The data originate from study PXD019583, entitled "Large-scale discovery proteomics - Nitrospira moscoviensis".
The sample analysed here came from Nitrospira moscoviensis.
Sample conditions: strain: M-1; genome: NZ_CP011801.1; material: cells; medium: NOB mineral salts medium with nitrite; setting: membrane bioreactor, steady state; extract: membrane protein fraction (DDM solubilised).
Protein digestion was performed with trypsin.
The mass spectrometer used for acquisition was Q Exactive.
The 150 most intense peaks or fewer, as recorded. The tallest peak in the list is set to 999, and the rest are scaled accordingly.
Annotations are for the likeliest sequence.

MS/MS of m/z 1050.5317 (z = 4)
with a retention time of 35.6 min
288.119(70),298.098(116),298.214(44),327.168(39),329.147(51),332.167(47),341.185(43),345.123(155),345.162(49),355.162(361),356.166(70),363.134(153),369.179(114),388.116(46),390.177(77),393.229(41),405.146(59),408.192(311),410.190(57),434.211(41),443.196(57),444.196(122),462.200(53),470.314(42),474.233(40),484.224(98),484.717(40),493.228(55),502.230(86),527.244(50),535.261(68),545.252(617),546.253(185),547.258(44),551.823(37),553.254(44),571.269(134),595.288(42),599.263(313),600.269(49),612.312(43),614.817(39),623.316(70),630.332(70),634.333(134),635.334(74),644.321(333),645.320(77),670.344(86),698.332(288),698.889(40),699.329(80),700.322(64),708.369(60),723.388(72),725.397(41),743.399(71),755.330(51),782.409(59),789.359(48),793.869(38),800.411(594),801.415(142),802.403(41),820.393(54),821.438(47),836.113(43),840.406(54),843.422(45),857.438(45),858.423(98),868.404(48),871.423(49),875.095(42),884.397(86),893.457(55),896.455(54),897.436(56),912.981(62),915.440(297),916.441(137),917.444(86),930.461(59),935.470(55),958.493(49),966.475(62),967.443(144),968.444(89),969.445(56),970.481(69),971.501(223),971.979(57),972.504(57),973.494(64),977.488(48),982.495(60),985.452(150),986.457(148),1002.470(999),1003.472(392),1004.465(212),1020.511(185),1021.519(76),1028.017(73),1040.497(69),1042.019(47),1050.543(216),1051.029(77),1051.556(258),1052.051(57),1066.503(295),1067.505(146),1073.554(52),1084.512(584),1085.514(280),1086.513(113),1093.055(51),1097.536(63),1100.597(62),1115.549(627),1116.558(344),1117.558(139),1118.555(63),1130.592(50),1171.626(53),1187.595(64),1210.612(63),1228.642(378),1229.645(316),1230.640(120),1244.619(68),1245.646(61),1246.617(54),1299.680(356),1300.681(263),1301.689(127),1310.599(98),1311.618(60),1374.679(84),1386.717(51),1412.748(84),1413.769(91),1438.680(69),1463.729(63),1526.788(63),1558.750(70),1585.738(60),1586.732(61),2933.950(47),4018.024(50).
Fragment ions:
int. GET 288.119
int. HC(+57.02) 298.098
int. LAL 298.214
int. AEQ 329.147
int. M(+15.99)LA 332.167
b3-H2O 345.123
int. PEQ 355.162
int. PEQ isotope 356.166
b3 363.134
b7-H2O++ 369.179
y3-H2O 390.177
int. VHVG 393.229
int. QEM(+15.99) 405.146
y3 408.192
a4 434.211
b4-H2O 444.196
b4 462.200
b9-H2O++ 484.224
b9-NH3++ 484.717
b9++ 493.228
int. PEQF 502.230
y4-H2O 527.244
b5-CH4SO 535.261
y4 545.252
y4 isotope 546.253
y4 2nd isotope 547.258
a5 571.269
b5 599.263
b5 isotope 600.269
b6-CH4SO 634.333
b6-CH4SO isotope 635.334
y5 644.321
y5 isotope 645.320
b6 698.332
b6 isotope 699.329
y7-H2O 782.409
y7 800.411
y7 isotope 801.415
b8-CH4SO 820.393
b8 884.397
y8-H2O 897.436
y8 915.440
y8 isotope 916.441
y8 2nd isotope 917.444
b9-H2O 967.443
b9-H2O isotope 968.444
b9-H2O 2nd isotope 969.445
b9 985.452
b9 isotope 986.457
y9 1002.470
y9 isotope 1003.472
b10-CH4SO 1020.511
b10-CH4SO isotope 1021.519
b18++ 1028.017
b10-H2O 1066.503
b10-H2O isotope 1067.505
b10 1084.512
b10 isotope 1085.514
b10 2nd isotope 1086.513
y10-H2O 1097.536
y10 1115.549
y10 isotope 1116.558
y10 2nd isotope 1117.558
y10 3rd isotope 1118.555
y11 1228.642
y11 isotope 1229.645
y11 2nd isotope 1230.640
b12-CH4SO 1246.617
y12 1299.680
y12 isotope 1300.681
y12 2nd isotope 1301.689
b12 1310.599
b13-CH4SO 1374.679
b13 1438.680
b14 1585.738
b14 isotope 1586.732
Rank 1: M(+15.99)NTVHVGETVPEQFKLDLKAEQEM(+15.99)LALLSDGVVHC(+57.02)TK [near certain]
Mass error: +5.4 ppm
Explained intensity: 73%
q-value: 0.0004
Protein: Bacterioferritin (bfrB, A0A0K2G8K8)
Organism: Nitrospira moscoviensis